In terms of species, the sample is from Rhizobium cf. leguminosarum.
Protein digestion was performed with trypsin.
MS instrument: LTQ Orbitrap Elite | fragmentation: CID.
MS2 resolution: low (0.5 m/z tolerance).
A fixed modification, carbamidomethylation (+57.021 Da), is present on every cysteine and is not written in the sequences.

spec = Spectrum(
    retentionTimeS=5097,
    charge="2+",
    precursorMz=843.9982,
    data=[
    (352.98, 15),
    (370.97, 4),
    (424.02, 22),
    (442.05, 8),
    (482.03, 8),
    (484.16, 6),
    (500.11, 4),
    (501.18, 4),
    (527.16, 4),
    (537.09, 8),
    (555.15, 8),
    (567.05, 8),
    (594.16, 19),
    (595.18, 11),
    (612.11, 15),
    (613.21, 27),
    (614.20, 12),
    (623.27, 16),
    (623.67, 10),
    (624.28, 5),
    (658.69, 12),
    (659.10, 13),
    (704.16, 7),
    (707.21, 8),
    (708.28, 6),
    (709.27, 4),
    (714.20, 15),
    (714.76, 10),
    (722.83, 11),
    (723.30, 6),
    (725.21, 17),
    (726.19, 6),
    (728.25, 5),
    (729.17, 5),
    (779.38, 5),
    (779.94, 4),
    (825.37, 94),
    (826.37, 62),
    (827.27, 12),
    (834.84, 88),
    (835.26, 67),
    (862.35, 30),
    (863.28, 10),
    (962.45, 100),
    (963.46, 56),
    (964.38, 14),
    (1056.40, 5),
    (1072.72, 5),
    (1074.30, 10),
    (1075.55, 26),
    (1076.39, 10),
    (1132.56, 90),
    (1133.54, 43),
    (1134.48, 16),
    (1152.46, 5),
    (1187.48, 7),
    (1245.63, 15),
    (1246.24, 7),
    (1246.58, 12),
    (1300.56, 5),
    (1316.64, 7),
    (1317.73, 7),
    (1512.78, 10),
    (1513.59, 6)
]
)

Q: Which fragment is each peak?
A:
962.45  y8+
825.37  y7+
1132.56  y10+
834.84  prec-H2O++
826.37  y7+ isotope
963.46  y8+ isotope
1133.54  y10+ isotope
862.35  b8+
613.21  y5+
1075.55  y9+
424.02  b4-H2O+
594.16  b6-H2O+
725.21  b7+
623.27  y11++
352.98  b3-H2O+
1245.63  y11+
612.11  b6+
659.10  y12++
614.20  y5+ isotope
722.83  y13++
1074.30  b10+
1076.39  y9+ isotope
1512.78  b14+
863.28  b8+ isotope
567.05  y10++
707.21  b7-H2O+ or b13++
537.09  b5-H2O+
555.15  b5+
442.05  b4+
1316.64  y12+
1187.48  b11+
1317.73  y12+ isotope
726.19  b7+ isotope
1513.59  b14+ isotope
1056.40  b10-H2O+
1300.56  b12+
728.25  y6+
779.38  y14++
527.16  a5+
370.97  b3+
500.11  y4+

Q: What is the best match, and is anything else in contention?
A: ELQALGIHPDILLVR
Match confidence: very strong